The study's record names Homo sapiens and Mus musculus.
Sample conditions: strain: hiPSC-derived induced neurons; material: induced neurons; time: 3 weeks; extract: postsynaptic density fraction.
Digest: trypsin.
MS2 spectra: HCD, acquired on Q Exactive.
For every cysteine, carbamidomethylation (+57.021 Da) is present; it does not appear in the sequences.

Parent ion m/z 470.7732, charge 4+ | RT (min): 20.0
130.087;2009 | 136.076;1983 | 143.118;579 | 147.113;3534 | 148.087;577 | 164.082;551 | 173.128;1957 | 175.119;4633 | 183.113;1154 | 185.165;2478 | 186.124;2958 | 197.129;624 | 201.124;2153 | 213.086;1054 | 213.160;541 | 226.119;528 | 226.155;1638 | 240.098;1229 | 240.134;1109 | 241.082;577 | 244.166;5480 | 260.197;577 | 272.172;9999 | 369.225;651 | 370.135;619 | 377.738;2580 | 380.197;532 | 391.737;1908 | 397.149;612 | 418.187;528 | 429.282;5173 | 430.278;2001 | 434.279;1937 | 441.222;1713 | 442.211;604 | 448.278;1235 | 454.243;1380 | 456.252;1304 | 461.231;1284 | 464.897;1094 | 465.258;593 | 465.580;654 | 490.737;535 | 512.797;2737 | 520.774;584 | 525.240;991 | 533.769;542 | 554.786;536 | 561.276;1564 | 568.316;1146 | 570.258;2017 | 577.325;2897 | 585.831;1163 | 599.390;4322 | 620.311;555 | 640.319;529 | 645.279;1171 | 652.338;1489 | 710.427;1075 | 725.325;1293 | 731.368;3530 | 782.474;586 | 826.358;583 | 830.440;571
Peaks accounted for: y1 +K at 147.11, y2 +P at 244.17, y4 +GK at 429.28, y6 +GL at 599.39, b6 at 782.47, b6++ at 391.74, b7++ +L at 448.28, b8++ +E at 512.80, b9++ +E at 577.33, y1-NH3 at 130.09, y2-H2O at 226.16, y7-NH3 at 710.43, b9-H2O++ at 568.32
Best hit: RKQQQILEEQGLGKPK (99%)
Modified residues: none | Molecular formula: C81H142N26O25 | Precursor error: -0.1 ppm | Explained intensity: 32% | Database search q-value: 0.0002 | Protein: Calmodulin-regulated spectrin-associated protein 1 (CAMSAP1, Q5T5Y3) | Order taken from the database: R1-I6, G11-L12, G13-K14